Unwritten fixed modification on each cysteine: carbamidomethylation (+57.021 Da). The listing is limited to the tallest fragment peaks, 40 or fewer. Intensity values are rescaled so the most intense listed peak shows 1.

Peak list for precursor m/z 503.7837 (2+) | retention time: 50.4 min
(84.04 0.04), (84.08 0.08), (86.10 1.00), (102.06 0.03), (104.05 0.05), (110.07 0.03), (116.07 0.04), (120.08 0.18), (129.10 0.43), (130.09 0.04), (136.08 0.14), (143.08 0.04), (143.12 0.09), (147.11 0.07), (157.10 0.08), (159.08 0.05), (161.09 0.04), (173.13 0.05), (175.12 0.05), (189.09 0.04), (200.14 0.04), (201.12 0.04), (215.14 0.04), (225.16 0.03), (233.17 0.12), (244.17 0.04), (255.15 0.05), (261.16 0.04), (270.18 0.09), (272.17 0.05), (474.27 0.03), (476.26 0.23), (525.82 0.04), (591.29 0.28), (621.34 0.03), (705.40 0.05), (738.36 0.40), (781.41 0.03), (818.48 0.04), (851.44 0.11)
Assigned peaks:
84.08 imm(K-NH3)
86.10 imm(L/I)
104.05 imm(M)
129.10 y1-H2O
130.09 y1-NH3
147.11 y1
161.09 a2
189.09 b2
705.40 y6
818.48 y7
Best hit: STLMNLLSK [90%]
Modified residues: none | Formula: C43H79N11O14S | Calculated monoisotopic mass: 1005.5529 Da | Cleavages seen: 3 of 8 | Residues the ladder does not order: S1-T2, M4-S8
Apparently also in the isolation window: GVIFDGFPR (2+, m/z 504.27): b2 157.10, y1 175.12, b3 270.18, y2 272.17, y4 476.26, y5 591.29, y6 738.36, y7 851.44

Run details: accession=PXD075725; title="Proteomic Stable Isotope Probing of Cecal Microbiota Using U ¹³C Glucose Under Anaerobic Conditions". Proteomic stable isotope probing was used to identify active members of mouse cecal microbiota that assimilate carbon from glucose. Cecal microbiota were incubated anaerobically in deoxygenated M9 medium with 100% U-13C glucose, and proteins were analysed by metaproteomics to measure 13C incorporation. Proteins extracted from anaerobic cultures, FASP trypsin digestion (30 kDa filters), desalted; 1 µg peptides on XSelect CSH C18 nanoLC, 90 min gradient, Orbitrap Fusion DDA, HCD MS2 at 30,000 resolution, 5 m/z isolation window. Sample conditions: organism: mouse cecal microbiota; treatment: 100% U-13C glucose labelling; medium: deoxygenated M9 medium with 0.3 g/L sodium thioglycolate; setting: anaerobic incubation. Protease used: trypsin. Which instrument and fragmentation? Orbitrap Fusion Lumos and HCD.